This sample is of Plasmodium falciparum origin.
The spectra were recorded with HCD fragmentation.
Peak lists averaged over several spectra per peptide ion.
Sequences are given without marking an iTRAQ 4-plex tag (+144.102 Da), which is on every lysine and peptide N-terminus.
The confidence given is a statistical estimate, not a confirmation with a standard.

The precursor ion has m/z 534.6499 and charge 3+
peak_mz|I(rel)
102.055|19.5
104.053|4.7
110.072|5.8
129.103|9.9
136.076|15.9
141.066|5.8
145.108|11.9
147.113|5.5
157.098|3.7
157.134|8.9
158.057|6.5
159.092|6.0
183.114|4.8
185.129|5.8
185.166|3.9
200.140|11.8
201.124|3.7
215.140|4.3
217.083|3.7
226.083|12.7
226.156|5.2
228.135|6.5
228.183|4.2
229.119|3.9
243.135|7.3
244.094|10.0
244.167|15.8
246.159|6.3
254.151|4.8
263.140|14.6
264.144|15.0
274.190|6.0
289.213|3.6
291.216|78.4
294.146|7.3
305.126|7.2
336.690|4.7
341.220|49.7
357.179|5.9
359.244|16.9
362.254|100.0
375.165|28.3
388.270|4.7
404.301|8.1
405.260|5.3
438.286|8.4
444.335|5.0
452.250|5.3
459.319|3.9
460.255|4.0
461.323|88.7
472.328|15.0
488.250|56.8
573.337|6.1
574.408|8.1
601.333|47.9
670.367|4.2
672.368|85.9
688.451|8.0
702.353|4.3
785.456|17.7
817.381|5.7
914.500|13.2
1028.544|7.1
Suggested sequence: DDLIAIENIVAK, probability 99%
Modified residues: only the fixed ones; Formula: C66[13C]6H124N16[15N]2O22; Monoisotopic mass: 1600.9280 Da; Bonds covered: 10 of 11; Order taken from the database: D1-D2
Annotated peaks:
102.055,imm E
145.108,tag ion
157.134,internal-IA-CO
185.129,internal-IA
200.140,internal-NI-CO
201.124,internal-DL-CO
215.140,internal-IE-CO
226.083,internal-EN-H2O
228.135,internal-NI
229.119,internal-DL
243.135,internal-IE
244.094,internal-EN
274.190,y1-NH3
291.216,y1
357.179,internal-IEN
362.254,y2
375.165,b2
460.255,a3
461.323,y3
488.250,b3
573.337,a4
574.408,y4
601.333,b4
672.368,b5
688.451,y5
785.456,b6
914.500,b7
1028.544,b8